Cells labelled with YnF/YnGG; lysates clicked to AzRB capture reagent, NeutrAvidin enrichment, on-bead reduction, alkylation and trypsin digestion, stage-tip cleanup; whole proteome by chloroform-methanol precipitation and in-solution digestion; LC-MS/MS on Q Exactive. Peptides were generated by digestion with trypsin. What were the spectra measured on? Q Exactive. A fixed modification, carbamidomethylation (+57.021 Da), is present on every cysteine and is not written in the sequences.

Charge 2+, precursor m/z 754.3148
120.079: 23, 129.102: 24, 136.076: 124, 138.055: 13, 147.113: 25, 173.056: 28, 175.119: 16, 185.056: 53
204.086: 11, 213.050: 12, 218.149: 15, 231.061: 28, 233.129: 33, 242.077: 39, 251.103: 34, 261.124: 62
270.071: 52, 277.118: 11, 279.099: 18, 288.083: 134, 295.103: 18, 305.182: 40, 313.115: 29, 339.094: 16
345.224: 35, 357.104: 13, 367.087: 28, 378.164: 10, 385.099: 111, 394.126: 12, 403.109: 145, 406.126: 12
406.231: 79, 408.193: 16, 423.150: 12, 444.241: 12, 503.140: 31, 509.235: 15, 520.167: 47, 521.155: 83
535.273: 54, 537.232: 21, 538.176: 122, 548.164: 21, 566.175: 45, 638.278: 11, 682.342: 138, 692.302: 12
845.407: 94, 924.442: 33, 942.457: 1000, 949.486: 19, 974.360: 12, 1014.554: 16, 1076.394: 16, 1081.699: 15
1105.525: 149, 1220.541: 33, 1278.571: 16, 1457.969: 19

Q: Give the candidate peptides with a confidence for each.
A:
1. DN[+0.9840]GDYPYFETSAK (0.98)

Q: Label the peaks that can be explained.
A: immonium F 120.079 | y1-H2O 129.102 | immonium Y 136.076 | y1 147.113 | int. N[+0.9840]G 173.056 | b2-H2O 213.050 | y2 218.149 | b2 231.061 | int. YP-CO 233.129 | int. DY-CO 251.103 | int. YP 261.124 | b3-H2O 270.071 | int. FE 277.118 | int. DY 279.099 | b3 288.083 | y3 305.182 | int. FET 378.164 | b4-H2O 385.099 | b4 403.109 | y4 406.231 | int. PYF 408.193 | y5 535.273 | int. PYFE 537.232 | a5 538.176 | b5-H2O 548.164 | b5 566.175 | int. PYFET 638.278 | y6 682.342 | y7 845.407 | y8-H2O 924.442 | y8 942.457 | y9 1105.525 | y10 1220.541

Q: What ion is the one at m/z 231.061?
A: The signal at m/z 231.061 corresponds to b2, namely the first 2 residues (DN), charge 1+.

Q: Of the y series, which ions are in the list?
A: y1, y2, y3, y4, y5, y6, y7, y8, y9 and y10.